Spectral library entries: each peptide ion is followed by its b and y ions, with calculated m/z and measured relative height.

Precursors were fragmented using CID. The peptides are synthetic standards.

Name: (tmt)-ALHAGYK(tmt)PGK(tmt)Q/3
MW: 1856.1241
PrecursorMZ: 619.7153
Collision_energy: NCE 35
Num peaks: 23
276.179 4 b3²⁺
301.207 16 b1
329.708 4 y4²⁺
414.291 22 b2
421.740 2 b6²⁺
504.334 71 y2
508.337 20 y5²⁺
551.350 29 b3
561.356 44 y3
600.369 100 b7²⁺
648.895 7 b8²⁺
653.898 40 y8²⁺
658.409 76 y4
677.406 6 b9²⁺
679.409 11 b5
722.427 32 y9²⁺
778.969 26 y10²⁺
842.472 23 b6
856.035 46 b10²⁺
1015.666 4 y5
1199.730 2 b7
1235.751 2 y7
1306.788 1 y8

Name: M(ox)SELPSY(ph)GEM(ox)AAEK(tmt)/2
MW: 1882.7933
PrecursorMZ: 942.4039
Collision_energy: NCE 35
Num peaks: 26
364.117 11 b3
376.276 12 y1
477.201 11 b4
505.318 9 y2
574.254 2 b5
576.355 7 y3
647.393 7 y4
655.781 3 y9²⁺
661.286 1 b6
704.307 100 y10²⁺
760.849 43 y11²⁺
794.428 7 y5
825.370 5 y12²⁺
868.886 3 y13²⁺
904.316 8 b7
923.471 4 y6
980.492 18 y7
1090.380 3 b9
1223.522 6 y8
1237.415 3 b10
1308.452 4 b11
1310.554 6 y9
1379.490 4 b12
1407.606 74 y10
1508.532 7 b13
1520.691 7 y11

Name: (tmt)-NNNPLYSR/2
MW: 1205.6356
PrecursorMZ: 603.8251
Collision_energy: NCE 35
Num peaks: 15
175.119 7 y1
262.151 4 y2
269.653 2 y4²⁺
344.213 20 b1
425.214 14 y3
458.256 25 b2
538.298 2 y4
572.299 100 b3
635.351 41 y5
669.352 6 b4
749.394 19 y6
782.436 90 b5
863.437 26 y7
945.499 43 b6
1032.531 29 b7

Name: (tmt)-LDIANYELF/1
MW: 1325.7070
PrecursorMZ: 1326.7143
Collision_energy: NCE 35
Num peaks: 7
458.281 23 b2
571.365 13 b3
642.402 16 b4
756.356 29 y6
919.509 37 b6
1048.551 100 b7
1161.635 94 b8

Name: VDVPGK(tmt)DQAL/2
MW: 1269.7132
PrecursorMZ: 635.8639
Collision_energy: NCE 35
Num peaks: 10
314.171 2 b3
470.769 2 b7²⁺
479.282 100 y7²⁺
528.816 20 y8²⁺
534.798 7 b8²⁺
570.317 19 b9²⁺
825.503 2 b6
860.504 2 y6
940.530 1 b7
957.557 8 y7

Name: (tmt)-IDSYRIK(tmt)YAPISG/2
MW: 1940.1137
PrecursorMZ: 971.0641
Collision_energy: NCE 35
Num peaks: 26
343.254 4 b1
373.208 4 y4
444.245 2 y5
458.281 23 b2
545.313 3 b3
617.379 1 y9²⁺
667.913 19 b7²⁺
698.911 6 y10²⁺
708.377 3 b4
742.427 100 y11²⁺
749.445 33 b8²⁺
784.964 61 b9²⁺
799.941 8 y12²⁺
833.490 43 b10²⁺
864.478 9 b5
890.032 70 b11²⁺
933.548 22 b12²⁺
977.562 3 b6
1077.651 7 y8
1233.752 4 y9
1334.820 3 b7
1396.815 3 y10
1483.847 22 y11
1497.883 5 b8
1568.920 15 b9
1598.874 8 y12

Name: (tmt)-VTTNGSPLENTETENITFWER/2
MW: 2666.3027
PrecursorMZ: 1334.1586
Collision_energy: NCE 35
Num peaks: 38
430.286 9 b2
490.241 13 y3
531.334 13 b3
637.309 16 y4
645.377 27 b4
702.398 31 b5
738.357 39 y5
770.357 2 y12²⁺
789.430 87 b6
834.879 5 y13²⁺
851.441 15 y6
886.483 5 b7
891.421 3 y14²⁺
939.947 1 y15²⁺
965.484 70 y7
983.463 3 y16²⁺
999.567 28 b8
1011.974 4 y17²⁺
1068.995 5 y18²⁺
1094.526 26 y8
1119.519 2 y19²⁺
1128.610 57 b9
1170.043 3 y20²⁺
1195.574 68 y9
1242.653 26 b10
1324.617 3 y10
1343.700 8 b11
1425.664 35 y11
1472.743 30 b12
1539.707 73 y12
1573.791 10 b13
1668.750 30 y13
1702.833 28 b14
1781.834 8 y14
1816.876 14 b15
1878.887 100 y15
1929.960 18 b16
1965.919 13 y16